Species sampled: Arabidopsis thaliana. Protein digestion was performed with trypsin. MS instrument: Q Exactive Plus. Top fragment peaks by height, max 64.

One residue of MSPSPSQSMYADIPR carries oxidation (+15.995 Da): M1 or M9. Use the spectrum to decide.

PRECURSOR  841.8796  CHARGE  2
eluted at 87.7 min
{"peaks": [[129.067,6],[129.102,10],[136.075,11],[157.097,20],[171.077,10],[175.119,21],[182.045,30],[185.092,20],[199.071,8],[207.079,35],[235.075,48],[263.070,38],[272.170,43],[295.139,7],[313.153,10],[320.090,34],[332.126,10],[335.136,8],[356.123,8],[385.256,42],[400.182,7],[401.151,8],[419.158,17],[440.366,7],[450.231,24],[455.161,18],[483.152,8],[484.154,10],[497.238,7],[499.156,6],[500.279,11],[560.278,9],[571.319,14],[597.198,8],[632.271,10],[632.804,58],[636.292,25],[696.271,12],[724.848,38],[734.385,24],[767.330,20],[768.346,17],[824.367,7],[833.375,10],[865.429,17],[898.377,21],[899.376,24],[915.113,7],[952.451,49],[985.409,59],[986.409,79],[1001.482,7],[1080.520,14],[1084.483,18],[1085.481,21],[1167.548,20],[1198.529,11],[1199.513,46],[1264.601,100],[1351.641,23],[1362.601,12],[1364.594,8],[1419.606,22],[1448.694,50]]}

It is on M1, making the peptide M[Oxidation]SPSPSQSMYADIPR. Fits M1, not M9: y11++ at 632.804, y11 at 1264.601 and y13 at 1448.694.

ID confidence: secure, 99%
Labelled peaks: 1264.60 = y11, 632.80 = y11++, 1448.69 = y13, 952.45 = y8, 235.08 = b2, 272.17 = y2, 385.26 = y3, 724.85 = y13++, 207.08 = a2, 734.39 = y6, 1351.64 = y12, 175.12 = y1, 185.09 = int SP, 157.10 = int SP-CO, 1167.55 = y10, 865.43 = y7, 419.16 = b4, 1080.52 = y9, 571.32 = y5, 136.08 = Y immonium, 500.28 = y4, 171.08 = b2-CH4SO, 332.13 = b3, 833.38 = p-NH3++, 313.15 = int PSQ, 401.15 = b4-H2O, 497.24 = int PSPSQ, 400.18 = int SPSQ, 295.14 = int PSQ-H2O
Probable second peptide in the scan: DM[Oxidation]GYNVSMMADSTSR (2+, m/z 840.84): 263.07 = b2, 320.09 = b3, 450.23 = y4, 483.15 = b4, 597.20 = b5, 636.29 = y6, 696.27 = b6, 898.38 = y8, 985.41 = y9, 1084.48 = y10, 1198.53 = y11